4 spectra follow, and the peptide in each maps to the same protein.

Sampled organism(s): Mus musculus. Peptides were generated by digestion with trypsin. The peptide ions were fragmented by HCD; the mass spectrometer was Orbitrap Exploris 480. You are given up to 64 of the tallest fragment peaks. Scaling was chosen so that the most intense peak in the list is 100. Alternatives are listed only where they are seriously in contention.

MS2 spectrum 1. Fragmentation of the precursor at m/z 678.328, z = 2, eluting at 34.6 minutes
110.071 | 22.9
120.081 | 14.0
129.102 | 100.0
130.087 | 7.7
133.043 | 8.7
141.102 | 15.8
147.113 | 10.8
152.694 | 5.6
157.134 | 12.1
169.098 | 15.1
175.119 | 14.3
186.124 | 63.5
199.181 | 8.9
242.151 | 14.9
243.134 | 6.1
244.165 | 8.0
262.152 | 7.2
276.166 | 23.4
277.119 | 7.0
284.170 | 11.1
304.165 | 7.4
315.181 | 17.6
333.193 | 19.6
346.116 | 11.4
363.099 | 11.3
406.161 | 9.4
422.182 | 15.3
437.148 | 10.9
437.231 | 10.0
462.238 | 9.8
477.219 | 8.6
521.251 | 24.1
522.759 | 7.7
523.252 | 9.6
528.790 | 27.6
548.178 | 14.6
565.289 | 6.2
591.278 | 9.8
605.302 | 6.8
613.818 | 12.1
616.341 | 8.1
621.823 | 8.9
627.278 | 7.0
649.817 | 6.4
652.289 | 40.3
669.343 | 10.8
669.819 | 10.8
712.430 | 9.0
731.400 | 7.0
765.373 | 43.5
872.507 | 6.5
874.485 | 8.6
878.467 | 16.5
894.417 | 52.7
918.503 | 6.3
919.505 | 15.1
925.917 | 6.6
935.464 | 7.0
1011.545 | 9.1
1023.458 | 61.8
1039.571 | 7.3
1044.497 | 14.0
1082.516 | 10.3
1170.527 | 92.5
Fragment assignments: [(120.081, "imm F"), (133.043, "imm C(cam)"), (169.098, "b2-NH3+"), (175.119, "y1+"), (186.124, "b2+"), (243.134, "int(EL)"), (262.152, "y2+"), (277.119, "int(FE)"), (315.181, "b3-H2O+"), (333.193, "b3+"), (406.161, "int(FEE)"), (422.182, "y3+"), (462.238, "b4+"), (521.251, "y4+"), (591.278, "b5+"), (649.817, "y10++"), (652.289, "y5+"), (669.819, "precursor-NH3++"), (765.373, "y6+"), (894.417, "y7+"), (1023.458, "y8+"), (1170.527, "y9+")]
Candidate peptides:
  GKFEELMVC(cam)SR (99%)

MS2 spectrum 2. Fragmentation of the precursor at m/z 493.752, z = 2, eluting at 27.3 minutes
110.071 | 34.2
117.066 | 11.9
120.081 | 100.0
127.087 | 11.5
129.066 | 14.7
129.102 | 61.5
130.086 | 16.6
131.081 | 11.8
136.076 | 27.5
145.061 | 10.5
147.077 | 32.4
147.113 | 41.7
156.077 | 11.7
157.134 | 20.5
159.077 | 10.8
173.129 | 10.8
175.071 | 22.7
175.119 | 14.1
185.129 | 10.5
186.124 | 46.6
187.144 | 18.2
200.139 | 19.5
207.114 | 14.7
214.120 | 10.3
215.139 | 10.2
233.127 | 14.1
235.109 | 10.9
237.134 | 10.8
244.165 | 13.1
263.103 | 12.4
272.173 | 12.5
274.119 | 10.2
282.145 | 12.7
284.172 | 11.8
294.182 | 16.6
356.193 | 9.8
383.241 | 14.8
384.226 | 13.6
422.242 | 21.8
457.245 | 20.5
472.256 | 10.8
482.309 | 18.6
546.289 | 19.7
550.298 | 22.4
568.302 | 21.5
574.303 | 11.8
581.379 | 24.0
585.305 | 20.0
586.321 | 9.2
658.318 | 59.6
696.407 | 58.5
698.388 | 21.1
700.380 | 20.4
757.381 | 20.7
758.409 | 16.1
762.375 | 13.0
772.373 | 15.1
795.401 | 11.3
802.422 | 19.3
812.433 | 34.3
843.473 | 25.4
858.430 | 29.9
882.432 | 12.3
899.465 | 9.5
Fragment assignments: [(120.081, "imm F"), (129.102, "y1-H2O+"), (130.086, "y1-NH3+"), (136.076, "imm Y"), (147.077, "a2+"), (147.113, "y1+"), (175.071, "b2+"), (294.182, "y2+"), (356.193, "int(NLQ)"), (457.245, "y3+"), (585.305, "y4+"), (698.388, "y5+"), (795.401, "y6-NH3+"), (812.433, "y6+"), (882.432, "y7-NH3+"), (899.465, "y7+")]
Candidate peptides:
  SSNLQYFK (99%)

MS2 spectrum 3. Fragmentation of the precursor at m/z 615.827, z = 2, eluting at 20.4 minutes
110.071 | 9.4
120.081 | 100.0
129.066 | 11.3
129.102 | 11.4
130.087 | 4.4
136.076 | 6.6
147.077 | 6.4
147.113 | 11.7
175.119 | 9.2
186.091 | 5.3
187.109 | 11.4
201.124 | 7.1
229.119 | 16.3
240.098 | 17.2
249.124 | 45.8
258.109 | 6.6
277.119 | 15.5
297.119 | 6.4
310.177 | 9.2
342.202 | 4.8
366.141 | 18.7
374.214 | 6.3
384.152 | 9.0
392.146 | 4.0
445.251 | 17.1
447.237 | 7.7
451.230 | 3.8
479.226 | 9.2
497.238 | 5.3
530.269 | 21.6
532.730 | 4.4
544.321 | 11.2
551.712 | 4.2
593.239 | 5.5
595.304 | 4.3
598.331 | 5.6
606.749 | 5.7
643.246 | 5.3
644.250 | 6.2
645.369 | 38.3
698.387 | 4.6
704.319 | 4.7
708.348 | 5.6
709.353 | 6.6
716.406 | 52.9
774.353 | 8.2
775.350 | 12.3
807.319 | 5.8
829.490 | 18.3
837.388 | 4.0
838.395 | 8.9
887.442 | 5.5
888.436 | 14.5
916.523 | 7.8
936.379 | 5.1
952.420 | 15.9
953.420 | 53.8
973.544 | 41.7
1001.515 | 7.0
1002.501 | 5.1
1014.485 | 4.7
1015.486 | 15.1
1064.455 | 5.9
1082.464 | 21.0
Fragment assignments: [(175.119, "y1+"), (240.098, "b2-H2O+"), (258.109, "b2+"), (297.119, "b3-H2O+"), (374.214, "y3+"), (384.152, "b4-H2O+"), (445.251, "y4+"), (497.238, "b5-H2O+"), (544.321, "y5+"), (645.369, "y6+"), (716.406, "y7+"), (829.490, "y8+"), (916.523, "y9+"), (973.544, "y10+")]
Candidate peptides:
  EQGSLATVAAQR (99%)
Probably co-isolated: FEDENFHYK (2+), giving y1+ 147.113, b2+ 277.119, y2+ 310.177, b3+ 392.146, y3+ 447.237, y5+ 708.348, y6+ 837.388, y7+ 952.420

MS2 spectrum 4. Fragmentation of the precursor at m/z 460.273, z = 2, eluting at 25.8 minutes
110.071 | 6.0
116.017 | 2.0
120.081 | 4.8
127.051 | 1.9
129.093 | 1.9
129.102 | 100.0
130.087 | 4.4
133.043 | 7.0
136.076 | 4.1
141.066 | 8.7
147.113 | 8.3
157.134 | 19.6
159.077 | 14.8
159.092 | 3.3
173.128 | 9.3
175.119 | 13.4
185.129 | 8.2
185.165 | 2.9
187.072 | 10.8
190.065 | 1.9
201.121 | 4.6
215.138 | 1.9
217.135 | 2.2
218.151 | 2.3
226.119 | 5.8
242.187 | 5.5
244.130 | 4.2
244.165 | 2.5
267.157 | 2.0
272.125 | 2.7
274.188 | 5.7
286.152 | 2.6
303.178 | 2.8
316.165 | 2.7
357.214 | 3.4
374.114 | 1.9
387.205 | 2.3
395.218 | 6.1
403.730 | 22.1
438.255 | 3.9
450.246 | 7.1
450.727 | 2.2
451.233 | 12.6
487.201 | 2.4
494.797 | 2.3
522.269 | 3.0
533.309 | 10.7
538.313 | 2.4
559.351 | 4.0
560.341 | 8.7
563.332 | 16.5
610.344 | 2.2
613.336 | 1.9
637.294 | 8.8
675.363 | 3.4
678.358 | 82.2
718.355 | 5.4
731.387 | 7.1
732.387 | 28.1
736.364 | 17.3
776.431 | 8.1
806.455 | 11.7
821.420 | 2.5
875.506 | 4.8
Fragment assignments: [(120.081, "imm F"), (175.119, "y1+"), (242.187, "b2+"), (286.152, "y2-NH3+"), (303.178, "y2+"), (357.214, "b3+"), (395.218, "y6-NH3++"), (403.730, "y6++"), (450.246, "y3+"), (563.332, "y4+"), (678.358, "y5+"), (806.455, "y6+")]
Candidate peptides:
  LKDLFQR (99%)

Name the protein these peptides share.
Huntingtin-interacting protein 1 (Hip1, Q8VD75).

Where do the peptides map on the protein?
LKDLFQR (269-275), SSNLQYFK (276-283), EQGSLATVAAQR (568-579), GKFEELMVCSR (890-900).

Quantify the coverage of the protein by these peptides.
38 of 1029 amino acid residues (4%).